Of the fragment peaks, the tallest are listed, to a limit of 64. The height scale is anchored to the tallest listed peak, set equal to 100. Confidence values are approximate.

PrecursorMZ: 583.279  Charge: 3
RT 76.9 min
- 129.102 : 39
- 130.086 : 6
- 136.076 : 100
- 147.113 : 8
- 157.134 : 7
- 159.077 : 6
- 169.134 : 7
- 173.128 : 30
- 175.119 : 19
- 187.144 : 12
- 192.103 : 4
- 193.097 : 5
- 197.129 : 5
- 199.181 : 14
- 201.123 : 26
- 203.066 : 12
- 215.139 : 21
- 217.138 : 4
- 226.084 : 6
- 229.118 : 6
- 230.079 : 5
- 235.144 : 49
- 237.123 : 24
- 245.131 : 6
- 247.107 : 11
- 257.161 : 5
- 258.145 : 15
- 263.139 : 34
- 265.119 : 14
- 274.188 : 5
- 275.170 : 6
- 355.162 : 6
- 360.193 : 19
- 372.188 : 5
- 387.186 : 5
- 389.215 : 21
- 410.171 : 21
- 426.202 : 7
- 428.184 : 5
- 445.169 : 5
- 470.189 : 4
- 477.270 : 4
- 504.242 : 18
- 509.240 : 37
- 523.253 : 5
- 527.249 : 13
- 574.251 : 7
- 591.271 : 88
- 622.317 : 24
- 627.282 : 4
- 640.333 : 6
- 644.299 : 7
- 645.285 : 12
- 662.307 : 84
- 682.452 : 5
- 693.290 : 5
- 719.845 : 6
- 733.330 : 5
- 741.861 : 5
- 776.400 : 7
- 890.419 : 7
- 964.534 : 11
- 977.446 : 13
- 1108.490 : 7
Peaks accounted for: 147.113 = y1 +K | 275.170 = y2 +Q | 389.215 = y3 +N | 504.242 = y4 +D | 591.271 = y5 +S | 662.307 = y6 +A | 890.419 = y8 +DL | 977.446 = y9 +S | 1108.490 = y10 +M | 263.139 = b2 +VY | 426.202 = b3 +Y | 527.249 = b4 +T | 640.333 = b5 +I | 129.102 = y1-H2O | 130.086 = y1-NH3 | 257.161 = y2-H2O | 258.145 = y2-NH3 | 372.188 = y3-NH3 | 574.251 = y5-NH3 | 644.299 = y6-H2O | 645.285 = y6-NH3 | 245.131 = b2-H2O | 509.240 = b4-H2O | 622.317 = b5-H2O | 235.144 = a2 | 159.077 = AS internal | 187.144 = TI-CO internal | 197.129 = TI-H2O internal | 201.123 = DL-CO internal | 203.066 = SD internal | 215.139 = TI internal | 229.118 = DL internal | 230.079 = DN internal | 237.123 = YT-CO internal | 247.107 = YT-H2O internal | 265.119 = YT internal | 387.186 = SDLA internal | 445.169 = SDNQ internal | 136.076 = Imm-Y
Putative IDs:
1) VYYTIMSDLASDNQK - 0.99
Mods: none
Matched intensity: 78%
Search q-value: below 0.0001
Residues whose order the peaks leave open: V1-Y2, D8-L9

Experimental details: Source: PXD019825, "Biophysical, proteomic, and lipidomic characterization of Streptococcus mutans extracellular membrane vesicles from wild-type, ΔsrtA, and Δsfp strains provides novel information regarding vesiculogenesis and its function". Sampled organism(s): Streptococcus mutans serotype C. Experimental condition: material: cytoplasmic membrane; medium: Terleckyj defined medium; genotype: srtA deletion. The protein sample was treated with trypsin for digestion. MS used: Q Exactive HF.